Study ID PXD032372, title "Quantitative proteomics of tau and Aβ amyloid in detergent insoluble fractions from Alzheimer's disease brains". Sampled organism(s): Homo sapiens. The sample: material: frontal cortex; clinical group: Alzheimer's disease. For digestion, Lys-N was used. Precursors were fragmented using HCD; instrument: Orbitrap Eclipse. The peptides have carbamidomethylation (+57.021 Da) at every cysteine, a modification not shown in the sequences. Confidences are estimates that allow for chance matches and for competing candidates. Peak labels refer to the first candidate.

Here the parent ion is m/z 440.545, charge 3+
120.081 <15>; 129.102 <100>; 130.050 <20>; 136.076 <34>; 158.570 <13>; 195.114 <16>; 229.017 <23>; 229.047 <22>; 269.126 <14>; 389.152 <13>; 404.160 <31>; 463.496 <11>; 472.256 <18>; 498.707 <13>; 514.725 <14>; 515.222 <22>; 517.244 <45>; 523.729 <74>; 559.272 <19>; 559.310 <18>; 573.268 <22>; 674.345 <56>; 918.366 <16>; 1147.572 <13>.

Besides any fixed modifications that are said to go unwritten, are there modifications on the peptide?
No.

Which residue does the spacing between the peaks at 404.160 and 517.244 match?
The observed gap, 113.084, agrees with the residue mass of leucine or isoleucine (L/I), 113.084.

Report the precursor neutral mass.
Multiplying (m/z − 1.00728) by 3 gives a neutral mass of 1318.613 Da.

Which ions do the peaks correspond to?
674.345 (y6), 404.160 (b3 +KCD), 517.244 (b4 +L), 523.729 (b8²⁺), 573.268 (b9²⁺ +V), 514.725 (b8-H2O²⁺), 515.222 (b8-NH3²⁺)

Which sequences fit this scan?
- KCDLEDERVVG, probability 0.99

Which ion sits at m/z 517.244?
m/z 517.244, ion b4, the first 4 residues (KCDL), charge 1+.